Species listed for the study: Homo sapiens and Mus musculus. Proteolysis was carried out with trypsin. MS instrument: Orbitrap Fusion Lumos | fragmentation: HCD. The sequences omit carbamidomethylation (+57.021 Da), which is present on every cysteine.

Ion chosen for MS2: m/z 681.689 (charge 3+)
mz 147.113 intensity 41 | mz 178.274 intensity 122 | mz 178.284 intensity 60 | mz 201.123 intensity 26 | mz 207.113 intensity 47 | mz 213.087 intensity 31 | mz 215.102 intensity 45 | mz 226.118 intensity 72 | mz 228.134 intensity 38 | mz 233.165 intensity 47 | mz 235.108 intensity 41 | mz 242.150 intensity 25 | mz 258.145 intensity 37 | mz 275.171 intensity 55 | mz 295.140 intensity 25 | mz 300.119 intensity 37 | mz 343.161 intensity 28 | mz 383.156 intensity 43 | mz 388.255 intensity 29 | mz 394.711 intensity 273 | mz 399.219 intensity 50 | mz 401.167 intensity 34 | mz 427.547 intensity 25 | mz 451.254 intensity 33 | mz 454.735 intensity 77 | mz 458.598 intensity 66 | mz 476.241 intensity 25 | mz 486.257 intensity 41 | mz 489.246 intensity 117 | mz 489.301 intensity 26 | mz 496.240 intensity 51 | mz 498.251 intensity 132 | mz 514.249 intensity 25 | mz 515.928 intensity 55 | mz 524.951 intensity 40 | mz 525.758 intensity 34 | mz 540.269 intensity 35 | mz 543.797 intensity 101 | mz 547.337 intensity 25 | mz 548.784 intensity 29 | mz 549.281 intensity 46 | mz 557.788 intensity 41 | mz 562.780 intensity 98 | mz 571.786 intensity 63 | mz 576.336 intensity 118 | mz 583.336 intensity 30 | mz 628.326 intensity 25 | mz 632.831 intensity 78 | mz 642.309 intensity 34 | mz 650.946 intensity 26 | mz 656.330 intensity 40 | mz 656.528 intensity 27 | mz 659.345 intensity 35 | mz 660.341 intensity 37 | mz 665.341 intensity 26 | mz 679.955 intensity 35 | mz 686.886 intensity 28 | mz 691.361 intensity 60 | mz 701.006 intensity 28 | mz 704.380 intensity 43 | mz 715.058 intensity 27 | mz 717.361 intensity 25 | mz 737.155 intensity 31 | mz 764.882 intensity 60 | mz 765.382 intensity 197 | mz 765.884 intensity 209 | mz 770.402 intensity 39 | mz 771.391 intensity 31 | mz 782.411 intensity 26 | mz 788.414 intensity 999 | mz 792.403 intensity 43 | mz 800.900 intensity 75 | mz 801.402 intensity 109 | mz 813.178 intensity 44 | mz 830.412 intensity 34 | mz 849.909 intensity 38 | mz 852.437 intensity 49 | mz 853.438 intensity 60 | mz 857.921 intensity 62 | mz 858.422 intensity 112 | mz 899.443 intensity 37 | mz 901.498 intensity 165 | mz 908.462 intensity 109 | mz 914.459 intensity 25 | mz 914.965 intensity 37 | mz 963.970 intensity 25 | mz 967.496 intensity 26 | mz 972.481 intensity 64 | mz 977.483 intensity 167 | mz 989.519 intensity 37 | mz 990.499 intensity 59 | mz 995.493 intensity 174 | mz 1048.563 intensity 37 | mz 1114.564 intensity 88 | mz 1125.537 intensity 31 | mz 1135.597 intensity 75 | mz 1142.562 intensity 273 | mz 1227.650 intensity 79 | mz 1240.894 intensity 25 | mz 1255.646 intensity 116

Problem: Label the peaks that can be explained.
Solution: y(1) = 147.113; y(2) = 275.171; y(3) = 388.255; y(4) = 489.301; y(5) = 576.336; y(6) = 691.361; y(7) = 788.414; y(7)^2 = 394.711; y(8) = 901.498; y(8)^2 = 451.254; y(9) = 1048.563; y(10) = 1135.597; b(7) = 908.462; b(7)^2 = 454.735; b(8) = 995.493; b(8)^2 = 498.251; b(9) = 1142.562; b(9)^2 = 571.786; b(10) = 1255.646; b(10)^2 = 628.326; y(2)-NH3 = 258.145; y(7)-H2O = 770.402; y(7)-NH3 = 771.391; b(5)-H2O = 665.341; b(8)-H2O = 977.483; b(8)-H2O^2 = 489.246; b(9)-NH3 = 1125.537; b(9)-H2O^2 = 562.780; a(8) = 967.496; a(9) = 1114.564; a(10) = 1227.650; SF-CO internal = 207.113; PD internal = 213.087; PQ internal = 226.118; SF internal = 235.108; IQ internal = 242.150; PDS internal = 300.119; PDST internal = 401.167; PDSTI internal = 514.249; PDSTIQ internal = 642.309

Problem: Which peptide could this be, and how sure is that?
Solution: LYRYSPQSFLPDSTIQK (firm)

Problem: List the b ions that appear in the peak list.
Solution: b7, b8, b9 and b10.

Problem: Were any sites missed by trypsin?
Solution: n = 1; after R3.

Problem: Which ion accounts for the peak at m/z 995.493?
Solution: m/z 995.493 corresponds to b(8), i.e. the first 8 residues (LYRYSPQS), charge 1+.